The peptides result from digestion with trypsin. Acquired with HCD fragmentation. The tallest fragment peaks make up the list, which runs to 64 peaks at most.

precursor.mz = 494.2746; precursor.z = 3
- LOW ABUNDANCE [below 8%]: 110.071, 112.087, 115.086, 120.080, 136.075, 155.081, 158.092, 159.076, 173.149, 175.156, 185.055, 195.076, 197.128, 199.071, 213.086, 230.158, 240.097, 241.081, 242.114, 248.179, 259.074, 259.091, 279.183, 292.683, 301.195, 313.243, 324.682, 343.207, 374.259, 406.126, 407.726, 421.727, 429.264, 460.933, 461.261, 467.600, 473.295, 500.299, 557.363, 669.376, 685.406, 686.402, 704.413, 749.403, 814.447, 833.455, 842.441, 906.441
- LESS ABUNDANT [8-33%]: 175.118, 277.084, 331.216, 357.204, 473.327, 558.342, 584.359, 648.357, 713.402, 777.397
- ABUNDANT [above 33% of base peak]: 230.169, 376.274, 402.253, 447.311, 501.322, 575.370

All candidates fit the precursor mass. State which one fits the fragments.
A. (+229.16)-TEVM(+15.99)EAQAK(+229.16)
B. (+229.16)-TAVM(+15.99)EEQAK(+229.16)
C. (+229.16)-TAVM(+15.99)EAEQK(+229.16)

Selected: B, (+229.16)-TAVM(+15.99)EEQAK(+229.16). Per candidate, the matched b and y ions number 5 for A, 11 for B and 8 for C.

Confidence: 99%
Annotated peaks: 501.322 = b3, 447.311 = y2, 376.274 = y1, 402.253 = b2, 230.169 = whole tag, 575.370 = y3, 648.357 = b4, 558.342 = y3-NH3, 473.327 = a3, 777.397 = b5, 584.359 = b4-CH4SO, 331.216 = b1, 713.402 = b5-CH4SO, 277.084 = M(+15.99)E internal, 241.081 = EE-H2O internal, 374.259 = a2, 686.402 = y4-H2O, 749.403 = a5, 259.074 = M(+15.99)E-H2O internal, 557.363 = y3-H2O, 704.413 = y4, 259.091 = EE internal, 842.441 = b6-CH4SO, 906.441 = b6, 833.455 = y5, 406.126 = M(+15.99)EE internal